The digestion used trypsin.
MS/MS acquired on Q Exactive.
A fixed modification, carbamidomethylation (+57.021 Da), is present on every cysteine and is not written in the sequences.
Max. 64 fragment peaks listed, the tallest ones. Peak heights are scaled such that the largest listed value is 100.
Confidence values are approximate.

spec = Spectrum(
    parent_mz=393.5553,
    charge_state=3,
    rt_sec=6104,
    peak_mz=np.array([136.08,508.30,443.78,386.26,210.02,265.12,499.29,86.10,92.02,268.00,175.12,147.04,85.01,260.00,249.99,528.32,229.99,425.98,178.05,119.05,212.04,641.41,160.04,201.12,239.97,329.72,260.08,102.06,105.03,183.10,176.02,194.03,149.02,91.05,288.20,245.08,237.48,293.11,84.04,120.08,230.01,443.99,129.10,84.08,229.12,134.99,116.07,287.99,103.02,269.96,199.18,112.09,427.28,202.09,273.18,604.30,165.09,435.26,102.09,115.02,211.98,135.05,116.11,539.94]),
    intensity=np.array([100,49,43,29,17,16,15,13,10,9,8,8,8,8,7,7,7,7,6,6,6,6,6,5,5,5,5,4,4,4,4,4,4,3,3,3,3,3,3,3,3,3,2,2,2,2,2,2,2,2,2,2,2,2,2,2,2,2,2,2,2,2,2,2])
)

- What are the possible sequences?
  - YEDLLTRLR: confident, 99%

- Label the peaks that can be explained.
  175.12  y1
288.20  y2
273.18  y4²⁺
329.72  y5²⁺
386.26  y6²⁺
443.78  y7²⁺
508.30  y8²⁺
293.11  b2
427.28  y3-NH3
528.32  y4-NH3
641.41  y5-NH3
435.26  y7-NH3²⁺
499.29  y8-H2O²⁺
265.12  a2
201.12  internal DL-CO
229.12  internal DL
245.08  internal ED
84.04  Imm-E-H2O
86.10  Imm-L/I
102.06  Imm-E
112.09  Imm-R-NH3
136.08  Imm-Y

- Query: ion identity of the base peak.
  The identity of the m/z 136.08 peak is Imm-Y: the immonium ion of tyrosine.

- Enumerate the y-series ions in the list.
  y1, y2, y4, y5, y6, y7 and y8.